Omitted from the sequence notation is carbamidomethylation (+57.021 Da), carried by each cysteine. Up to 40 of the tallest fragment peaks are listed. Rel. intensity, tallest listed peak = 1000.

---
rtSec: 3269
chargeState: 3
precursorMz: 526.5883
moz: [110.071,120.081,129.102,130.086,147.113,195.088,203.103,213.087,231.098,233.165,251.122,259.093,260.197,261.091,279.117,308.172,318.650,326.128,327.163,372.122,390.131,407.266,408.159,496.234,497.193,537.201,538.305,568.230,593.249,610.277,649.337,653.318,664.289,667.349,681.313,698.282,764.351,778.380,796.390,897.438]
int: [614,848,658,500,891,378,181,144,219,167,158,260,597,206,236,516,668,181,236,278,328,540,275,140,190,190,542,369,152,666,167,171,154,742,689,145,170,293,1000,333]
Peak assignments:
y1	147.113
y2	260.197
y3	407.266
y4	538.305
y5	667.349
y6	796.390
y7	897.438
b3	308.172
b5	496.234
b6	610.277
b7	681.313
y1-18	129.102
y1-17	130.086
y5-18	649.337
y6-18	778.380
b6-17	593.249
b7-17	664.289
b8-18	764.351
a7	653.318
internal GH	195.088
internal TE-28	203.103
internal TE-18	213.087
internal TE	231.098
internal MF-28	251.122
internal EE	259.093
internal EM	261.091
internal MF	279.117
internal GHM	326.128
internal EEM-18	372.122
internal EEM	390.131
internal EMF	408.159
internal EEMF	537.201
imm H	110.071
imm F	120.081
Call: IGHMGNATEEMFIK - very strong, 99%
PTMs: none
Formula: C68H108N18O21S2
Cleavages seen: 10 of 13

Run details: Proteins were subjected to digestion with trypsin. Fragmentation was carried out by HCD, with Orbitrap Exploris 480 as the instrument.